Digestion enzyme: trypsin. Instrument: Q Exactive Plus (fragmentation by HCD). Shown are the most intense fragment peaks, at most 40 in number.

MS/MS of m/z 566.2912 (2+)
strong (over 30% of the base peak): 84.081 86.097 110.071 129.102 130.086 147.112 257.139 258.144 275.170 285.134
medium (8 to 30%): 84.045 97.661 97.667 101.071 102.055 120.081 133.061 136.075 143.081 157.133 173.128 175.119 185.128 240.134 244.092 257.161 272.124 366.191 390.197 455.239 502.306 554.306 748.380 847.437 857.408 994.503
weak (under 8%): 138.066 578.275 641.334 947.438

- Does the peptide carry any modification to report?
  Yes - deamidation on N8.

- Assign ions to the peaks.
  y1 = 147.112, y2 = 275.170, y3 = 390.197, y5 = 578.275, y7 = 748.380, b2 = 285.134, b4 = 455.239, b5 = 554.306, b6 = 641.334, b8 = 857.408, y1-H2O = 129.102, y1-NH3 = 130.086, y2-H2O = 257.161, y2-NH3 = 258.144, b3-H2O = 366.191, a2 = 257.139, int. N(deam)Q = 244.092, immonium Q-NH3 = 84.045, immonium K-NH3 = 84.081, immonium Q = 101.071, immonium H = 110.071, immonium F = 120.081

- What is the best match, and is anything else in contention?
  HFVAVSTN(deam)QK
Match confidence: 99%

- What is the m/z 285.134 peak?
  At m/z 285.134 the ion is b2, which denotes the first 2 residues (HF), charge 1+.

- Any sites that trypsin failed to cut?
  Missed cleavages: none.

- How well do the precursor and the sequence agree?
  Computed m/z 566.2933, giving -3.7 ppm error.

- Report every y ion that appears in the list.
  y1, y2, y3, y5 and y7.